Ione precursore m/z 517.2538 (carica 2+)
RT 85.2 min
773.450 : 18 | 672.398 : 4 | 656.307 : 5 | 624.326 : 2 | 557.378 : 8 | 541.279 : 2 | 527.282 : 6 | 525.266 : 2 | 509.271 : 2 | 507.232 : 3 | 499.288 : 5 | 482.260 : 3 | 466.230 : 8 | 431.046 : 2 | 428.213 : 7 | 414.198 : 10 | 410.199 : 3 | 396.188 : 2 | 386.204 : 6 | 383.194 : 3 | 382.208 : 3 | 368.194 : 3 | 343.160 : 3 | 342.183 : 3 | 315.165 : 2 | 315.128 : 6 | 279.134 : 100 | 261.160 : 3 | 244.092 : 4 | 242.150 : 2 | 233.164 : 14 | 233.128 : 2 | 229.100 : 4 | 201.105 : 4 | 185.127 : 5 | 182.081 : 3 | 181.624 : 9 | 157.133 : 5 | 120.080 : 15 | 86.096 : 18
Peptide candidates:
1. IAGADVPMPY, high
Chemical formula: C47H72N10O14S
Monoisotopic mass: 1032.4950 Da
Share of listed intensity explained: 60%
Backbone bonds with an ion: 7 of 9
Precursor neutral mass: 1032.493 Da
Cleavage: one end was not made by the enzyme
Order not fixed by the main ion series: I1-A2, A4-D5
Explained peaks:
Imm-L/I	86.096
a2	157.133
y1	182.081
b2	185.127
internal PM-CO	201.105
internal PM	229.100
b3	242.150
internal GAD	244.092
y2	279.134
internal AGAD	315.128
internal GADV	343.160
internal ADVP	383.194
b5-H2O	410.199
b5	428.213
a6	499.288
y4	507.232
b6-H2O	509.271
b6	527.282
b7	624.326

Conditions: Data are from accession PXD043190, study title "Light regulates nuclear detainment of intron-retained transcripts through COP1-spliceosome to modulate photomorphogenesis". This sample is of Arabidopsis thaliana origin. Conditions of this sample: genotype: DCS1 overexpression (YFP tag); treatment: immunoprecipitation bait DCS1 (YFP tag). Proteins were digested with trypsin. MS instrument: Orbitrap Fusion | fragmentation: HCD.